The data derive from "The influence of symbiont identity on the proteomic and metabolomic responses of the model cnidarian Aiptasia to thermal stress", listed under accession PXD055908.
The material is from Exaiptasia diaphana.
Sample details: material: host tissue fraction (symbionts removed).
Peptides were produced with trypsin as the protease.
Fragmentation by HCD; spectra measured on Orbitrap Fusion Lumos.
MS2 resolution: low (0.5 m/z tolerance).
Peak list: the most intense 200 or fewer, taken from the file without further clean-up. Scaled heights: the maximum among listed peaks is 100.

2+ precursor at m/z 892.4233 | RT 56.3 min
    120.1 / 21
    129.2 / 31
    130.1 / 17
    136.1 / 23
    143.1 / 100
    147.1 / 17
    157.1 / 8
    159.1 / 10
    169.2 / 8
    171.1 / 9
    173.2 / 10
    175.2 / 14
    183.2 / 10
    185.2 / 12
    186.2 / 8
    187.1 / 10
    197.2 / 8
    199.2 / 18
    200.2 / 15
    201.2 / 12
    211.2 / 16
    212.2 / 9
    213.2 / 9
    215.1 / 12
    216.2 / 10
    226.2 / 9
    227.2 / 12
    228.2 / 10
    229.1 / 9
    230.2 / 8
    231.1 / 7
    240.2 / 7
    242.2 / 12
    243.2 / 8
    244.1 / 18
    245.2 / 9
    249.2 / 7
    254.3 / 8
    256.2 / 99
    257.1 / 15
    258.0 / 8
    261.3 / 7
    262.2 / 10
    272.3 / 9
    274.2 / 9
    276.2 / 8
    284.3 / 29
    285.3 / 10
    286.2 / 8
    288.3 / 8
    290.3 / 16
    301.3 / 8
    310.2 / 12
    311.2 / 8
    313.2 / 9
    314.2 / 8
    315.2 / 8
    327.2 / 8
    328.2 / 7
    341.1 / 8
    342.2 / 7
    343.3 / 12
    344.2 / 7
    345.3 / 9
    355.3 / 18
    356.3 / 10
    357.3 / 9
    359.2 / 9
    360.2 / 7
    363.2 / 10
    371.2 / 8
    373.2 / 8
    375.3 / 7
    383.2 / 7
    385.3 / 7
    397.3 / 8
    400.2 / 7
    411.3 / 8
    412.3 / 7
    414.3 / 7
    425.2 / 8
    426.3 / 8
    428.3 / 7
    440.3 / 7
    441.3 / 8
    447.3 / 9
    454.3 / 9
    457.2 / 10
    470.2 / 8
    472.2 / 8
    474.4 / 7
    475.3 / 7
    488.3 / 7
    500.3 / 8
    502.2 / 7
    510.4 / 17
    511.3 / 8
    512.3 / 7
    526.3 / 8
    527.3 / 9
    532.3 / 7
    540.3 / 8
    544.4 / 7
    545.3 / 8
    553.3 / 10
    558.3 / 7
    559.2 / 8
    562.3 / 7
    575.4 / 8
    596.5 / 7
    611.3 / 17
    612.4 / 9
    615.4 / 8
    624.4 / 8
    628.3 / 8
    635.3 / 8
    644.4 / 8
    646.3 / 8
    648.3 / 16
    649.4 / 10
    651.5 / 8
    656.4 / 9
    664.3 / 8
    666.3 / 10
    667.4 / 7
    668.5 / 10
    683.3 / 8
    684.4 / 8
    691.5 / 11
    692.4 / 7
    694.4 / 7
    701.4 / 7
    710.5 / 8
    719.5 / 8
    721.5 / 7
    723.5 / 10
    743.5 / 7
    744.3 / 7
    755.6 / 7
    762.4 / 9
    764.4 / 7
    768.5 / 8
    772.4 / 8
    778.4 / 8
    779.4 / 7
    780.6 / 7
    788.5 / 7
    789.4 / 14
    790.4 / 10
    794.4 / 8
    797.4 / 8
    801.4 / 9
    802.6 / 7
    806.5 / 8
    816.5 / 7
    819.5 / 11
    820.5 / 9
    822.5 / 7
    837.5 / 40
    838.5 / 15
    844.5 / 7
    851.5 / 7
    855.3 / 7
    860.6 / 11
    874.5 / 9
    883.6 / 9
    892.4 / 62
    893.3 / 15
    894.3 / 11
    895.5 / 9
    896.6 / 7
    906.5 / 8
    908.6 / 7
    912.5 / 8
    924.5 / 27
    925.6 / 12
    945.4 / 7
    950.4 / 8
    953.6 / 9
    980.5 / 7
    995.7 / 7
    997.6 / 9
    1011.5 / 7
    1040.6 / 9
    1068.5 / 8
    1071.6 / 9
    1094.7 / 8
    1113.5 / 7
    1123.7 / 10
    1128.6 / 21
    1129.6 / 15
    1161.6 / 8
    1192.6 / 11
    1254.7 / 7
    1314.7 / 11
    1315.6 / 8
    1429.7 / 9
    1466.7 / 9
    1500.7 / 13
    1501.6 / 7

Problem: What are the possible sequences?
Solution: (cam)-LIADGEGFSPETFTDK
Reliability: very likely, 85%

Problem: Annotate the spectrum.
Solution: y1 at 147.1, y2 at 262.2, y3 at 363.2, y4 at 510.4, y5 at 611.3, y7 at 837.5, y8 at 924.5, y9 at 1071.6, y10 at 1128.6, y12 at 1314.7, y13 at 1429.7, y14 at 1500.7, b1 at 171.1, b2 at 284.3, b3 at 355.3, b4 at 470.2, b5 at 527.3, b6 at 656.4, y1-H2O at 129.2, y2-H2O at 244.1, y3-H2O at 345.3, y8-H2O at 906.5, a1 at 143.1, a2 at 256.2, a3 at 327.2, parent-H2O 2+ at 883.6, immonium F at 120.1, y7 iso1 at 838.5, y8 iso1 at 925.6, y10 iso1 at 1129.6, y12 iso1 at 1315.6, y14 iso1 at 1501.6